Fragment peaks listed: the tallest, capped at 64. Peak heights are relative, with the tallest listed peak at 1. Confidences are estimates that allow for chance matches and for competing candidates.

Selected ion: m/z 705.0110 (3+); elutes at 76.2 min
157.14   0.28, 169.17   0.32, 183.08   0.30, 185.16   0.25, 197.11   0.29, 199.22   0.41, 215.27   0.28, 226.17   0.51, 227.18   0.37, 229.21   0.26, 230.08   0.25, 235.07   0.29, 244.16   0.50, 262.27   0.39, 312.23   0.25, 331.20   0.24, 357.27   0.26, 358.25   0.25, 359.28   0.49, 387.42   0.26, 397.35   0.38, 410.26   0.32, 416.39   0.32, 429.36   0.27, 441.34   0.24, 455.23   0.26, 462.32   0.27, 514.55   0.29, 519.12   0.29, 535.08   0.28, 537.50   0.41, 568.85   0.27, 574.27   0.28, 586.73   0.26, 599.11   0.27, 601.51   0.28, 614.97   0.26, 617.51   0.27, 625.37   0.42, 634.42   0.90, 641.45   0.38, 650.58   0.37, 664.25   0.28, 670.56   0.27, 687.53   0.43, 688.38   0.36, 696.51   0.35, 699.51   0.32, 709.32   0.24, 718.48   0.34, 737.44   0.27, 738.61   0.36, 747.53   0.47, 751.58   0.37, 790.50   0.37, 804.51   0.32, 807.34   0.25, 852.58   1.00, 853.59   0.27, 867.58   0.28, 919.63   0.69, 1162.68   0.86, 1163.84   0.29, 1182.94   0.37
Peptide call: RAQYDLGDQDVTTIGDFAK - 99%
Modified residues: none
Precursor mass error: -0.6 ppm
Bond coverage: 9 of 18
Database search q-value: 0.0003
Precursor neutral mass: 2112.011 Da
Assignments:
m/z 462.32: y4-H2O
m/z 537.50: y5
m/z 617.51: b5-NH3
m/z 634.42: b5
m/z 650.58: y6
m/z 747.53: b6
m/z 751.58: y7
m/z 804.51: b7
m/z 852.58: y8
m/z 853.59: y8 isotope
m/z 919.63: b8
m/z 1162.68: b10
m/z 1163.84: b10 isotope

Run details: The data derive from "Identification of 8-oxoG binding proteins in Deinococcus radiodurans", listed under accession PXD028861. The sample is from Deinococcus radiodurans R1 = ATCC 13939 = DSM 20539. Recorded for this sample: strain: R1 (ATCC 13939); material: whole-cell lysate; genotype: wild type; treatment: 8-oxoG-modified RNA bait; medium: TGY; time: harvested at OD600 0.8; extract: RNA affinity pull-down eluate. The digestion used trypsin. MS/MS fragmentation: HCD. Low-resolution MS/MS; allow 0.5 m/z on fragment masses.